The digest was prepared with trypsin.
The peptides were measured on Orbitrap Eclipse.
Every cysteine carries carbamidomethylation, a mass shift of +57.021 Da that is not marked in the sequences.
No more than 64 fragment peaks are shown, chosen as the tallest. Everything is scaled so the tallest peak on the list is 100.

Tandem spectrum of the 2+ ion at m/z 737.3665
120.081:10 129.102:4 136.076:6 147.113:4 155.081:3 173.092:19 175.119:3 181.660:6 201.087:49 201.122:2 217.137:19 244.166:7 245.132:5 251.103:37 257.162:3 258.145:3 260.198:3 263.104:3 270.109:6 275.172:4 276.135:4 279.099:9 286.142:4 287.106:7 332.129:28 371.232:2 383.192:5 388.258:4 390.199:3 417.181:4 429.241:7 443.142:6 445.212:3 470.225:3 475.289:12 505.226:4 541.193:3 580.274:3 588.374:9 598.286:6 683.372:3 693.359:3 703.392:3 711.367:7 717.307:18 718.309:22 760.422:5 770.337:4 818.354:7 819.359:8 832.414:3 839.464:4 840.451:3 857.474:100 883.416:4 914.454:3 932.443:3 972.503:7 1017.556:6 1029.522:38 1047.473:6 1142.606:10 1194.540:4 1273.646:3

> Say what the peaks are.
y1 +K = 147.11, y2 +I = 260.20, y3 +Q = 388.26, y4 +S = 475.29, y5 +L = 588.37, y7 +GD = 760.42, y8 +P = 857.47, y8++ = 429.24, y9 +D = 972.50, y10 +G = 1029.52, y11 +I = 1142.61, y12 +M = 1273.65, b2 +AE = 201.09, b3 +M = 332.13, b4 +I = 445.21, y1-H2O = 129.10, y3-NH3 = 371.23, y8-H2O = 839.46, y8-NH3 = 840.45, a2 = 173.09, PG internal = 155.08, LS internal = 201.12, MI-CO internal = 217.14, MI internal = 245.13, GDP internal = 270.11, IGD internal = 286.14, IGDP internal = 383.19, MIGD internal = 417.18, PGDLS internal = 470.23, PGDLSQ internal = 598.29

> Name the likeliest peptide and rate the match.
AEMIGDPGDLSQIK, probability 0.99
Probable co-eluting peptide: DYFDLTPDDDQK (2+, m/z 736.32): y2 = 275.17, b2 = 279.10, y3 = 390.20, y4 = 505.23, b4 = 541.19, y6 = 717.31, y7 = 818.35